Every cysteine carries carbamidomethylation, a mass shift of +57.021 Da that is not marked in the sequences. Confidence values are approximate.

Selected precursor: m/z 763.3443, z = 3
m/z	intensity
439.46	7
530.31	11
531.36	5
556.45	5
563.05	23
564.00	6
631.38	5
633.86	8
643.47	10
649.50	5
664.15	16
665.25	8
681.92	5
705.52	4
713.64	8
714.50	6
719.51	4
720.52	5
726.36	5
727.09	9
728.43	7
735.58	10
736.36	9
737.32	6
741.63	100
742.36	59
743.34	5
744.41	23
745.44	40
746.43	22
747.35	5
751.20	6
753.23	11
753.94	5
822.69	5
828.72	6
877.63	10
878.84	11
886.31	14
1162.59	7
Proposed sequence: QMEKDETVSDCSPHIAN[+0.9840]IGR
P(correct): 0.40
Competing matches: QMEKDETVSDCSPHIANIGR with an M+1 precursor (0.15); Q[+0.9840]MEKDETVSDCSPHIANIGR (0.10)
Measured neutral mass: 2287.011 Da
Ion assignments (top candidate): 563.05 (y10++), 664.15 (y12++), 713.64 (y13++), 886.31 (y16++), 877.63 (y16-H2O++), 744.41 (b6-NH3), 745.44 (b13-H2O++)

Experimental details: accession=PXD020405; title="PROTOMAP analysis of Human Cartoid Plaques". The sample comes from Homo sapiens. Conditions of this sample: material: carotid atherosclerotic plaque tissue; clinical group: carotid atherosclerosis; method: SDS-PAGE in-gel tryptic digest, label-free LC-MS/MS; fraction: gel band 17. Digestion of the proteins employed trypsin. For these spectra the fragmentation method was CID. Fragment masses are of low resolution, good to about 0.5 m/z.